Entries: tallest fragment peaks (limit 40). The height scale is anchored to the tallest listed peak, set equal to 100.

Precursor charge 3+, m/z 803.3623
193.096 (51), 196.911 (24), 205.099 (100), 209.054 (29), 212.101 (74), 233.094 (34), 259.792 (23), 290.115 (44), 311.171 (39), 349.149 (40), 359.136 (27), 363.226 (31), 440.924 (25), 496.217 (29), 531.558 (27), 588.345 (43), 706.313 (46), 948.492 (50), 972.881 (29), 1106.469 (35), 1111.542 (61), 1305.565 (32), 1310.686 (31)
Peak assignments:
205.099 a2
233.094 b2
290.115 b3
311.171 internal VPN
359.136 b4-H2O
706.313 y6
1106.469 y10
1305.565 y12
Suggested sequence: TMGSVPNVGLM[+15.9949]AQAAEEYGSHDK - low, 60%
Neutral mass: 2407.065 Da

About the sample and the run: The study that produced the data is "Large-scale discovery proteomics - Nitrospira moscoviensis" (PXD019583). Source species: Nitrospira moscoviensis. Sample conditions: run type: fraction series; strain: M-1; genome: NZ_CP011801.1; material: cells; medium: NOB mineral salts medium with nitrite; setting: membrane bioreactor, steady state; extract: soluble protein fraction, high pH reversed-phase fractionated; fraction: high pH fraction 5. The sample was digested using trypsin. The data come from Q Exactive.